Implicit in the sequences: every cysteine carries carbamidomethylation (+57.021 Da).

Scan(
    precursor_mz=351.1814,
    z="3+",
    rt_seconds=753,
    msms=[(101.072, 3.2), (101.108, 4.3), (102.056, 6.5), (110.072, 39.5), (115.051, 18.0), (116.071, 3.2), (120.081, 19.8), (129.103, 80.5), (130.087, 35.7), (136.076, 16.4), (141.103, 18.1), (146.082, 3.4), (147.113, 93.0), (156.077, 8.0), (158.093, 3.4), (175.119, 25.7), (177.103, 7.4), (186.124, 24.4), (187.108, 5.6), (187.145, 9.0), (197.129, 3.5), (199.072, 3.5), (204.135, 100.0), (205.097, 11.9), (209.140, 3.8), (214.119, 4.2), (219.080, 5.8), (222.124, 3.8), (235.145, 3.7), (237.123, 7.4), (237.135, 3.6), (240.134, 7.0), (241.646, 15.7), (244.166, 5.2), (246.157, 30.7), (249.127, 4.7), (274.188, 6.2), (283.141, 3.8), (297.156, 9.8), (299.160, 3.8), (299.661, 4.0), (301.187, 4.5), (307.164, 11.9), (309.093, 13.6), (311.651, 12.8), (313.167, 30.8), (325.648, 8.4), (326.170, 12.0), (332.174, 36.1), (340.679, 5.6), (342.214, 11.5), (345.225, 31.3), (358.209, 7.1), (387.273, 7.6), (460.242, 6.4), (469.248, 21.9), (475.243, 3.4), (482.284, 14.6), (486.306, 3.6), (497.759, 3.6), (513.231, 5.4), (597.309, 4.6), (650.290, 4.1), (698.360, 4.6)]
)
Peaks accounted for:
ion	m/z
y1	175.119
y2	246.157
y3	345.225
y4	482.284
y4++	241.646
y5	597.309
y5++	299.160
y6	698.360
y1-NH3	158.093
y6-H2O++	340.679
immonium Q	101.072
immonium H	110.072
Best candidate: [-17.0265]-QK[+114.0429]TDHVAR (0.99)
Theoretical neutral mass: 1050.5207 Da
Error: +1.6 ppm
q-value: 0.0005
Protein: Origin recognition complex subunit 3 (ORC3, Q9UBD5)
Residues: 698-705
Species: Homo sapiens
Observed mass: 1050.522 Da
Residues the ladder does not order: Q1-K2

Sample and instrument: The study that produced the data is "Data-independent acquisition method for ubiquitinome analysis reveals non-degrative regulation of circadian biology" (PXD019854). Sample organism: Homo sapiens. Conditions of this sample: strain: U2OS; material: cells; treatment: MG132 (proteasome inhibitor); dose: 10 µM; time: 4 h; medium: DMEM with 10% fetal bovine serum; extract: diGly (K-ε-GG) antibody enrichment; fraction: pool P2. The protein sample was treated with trypsin for digestion. MS/MS on Q Exactive, fragmentation by HCD.